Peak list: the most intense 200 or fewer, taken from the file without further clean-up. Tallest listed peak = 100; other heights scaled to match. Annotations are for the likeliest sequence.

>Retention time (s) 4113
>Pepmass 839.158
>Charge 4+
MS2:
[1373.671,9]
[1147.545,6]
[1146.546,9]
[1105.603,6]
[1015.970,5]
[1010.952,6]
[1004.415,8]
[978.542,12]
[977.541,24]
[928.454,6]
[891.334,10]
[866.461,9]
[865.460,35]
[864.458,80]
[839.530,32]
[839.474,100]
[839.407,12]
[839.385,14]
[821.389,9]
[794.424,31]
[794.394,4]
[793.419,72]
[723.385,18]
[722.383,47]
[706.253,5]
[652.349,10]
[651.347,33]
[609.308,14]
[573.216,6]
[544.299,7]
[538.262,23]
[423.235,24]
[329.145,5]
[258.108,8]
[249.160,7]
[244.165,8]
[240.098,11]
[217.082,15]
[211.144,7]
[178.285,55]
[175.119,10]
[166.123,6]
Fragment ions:
- y1+, 175.119
- y3+, 423.235
- y4+, 538.262
- y5+, 651.347
- y6+, 722.383
- y7+, 793.419
- y8+, 864.458
- y9+, 977.541
- y10+, 1105.603
- b2+, 217.082
- b7+, 706.253
- b9+, 891.334
- b10+, 1004.415
- y10-H2O++, 544.299
- y11-NH3++, 609.308
- b6-H2O+, 573.216
- b19-H2O++, 1015.970
- internal-EQ-H2O, 240.098
- internal-EQ, 258.108
- internal-AEQ, 329.145
- y5+ 13C, 652.349
- y6+ 13C, 723.385
- y7+ 13C, 794.424
- y8+ 13C, 865.460
- y8+ 13C2, 866.461
- y9+ 13C, 978.542
Top hit: TDTSDADGQIVEERPVTFSAEQLAAALDTFR
Probability: 90%
Modifications: none
Elemental formula: C143H225N39O54
Explained intensity: 65%
Bond coverage: 13 of 30
Protein's organism: Escherichia coli
Precursor neutral mass: 3352.603 Da
Order taken from the database: T1-D2, T3-D7, G8-Q9, V11-E21, T29-F30

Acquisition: Organism of origin: Escherichia coli. The sample: run type: fraction series; strain: K12; material: affinity pull-down eluate from cell lysate; genotype: SPA-tagged nusG; treatment: anti-FLAG pull-down, bait NusG; extract: sulfo-SDA crosslinked tryptic peptides, peptide size exclusion fraction; fraction: SEC fraction 06. The proteins were cleaved with trypsin. The peptides were measured on Orbitrap Fusion Lumos.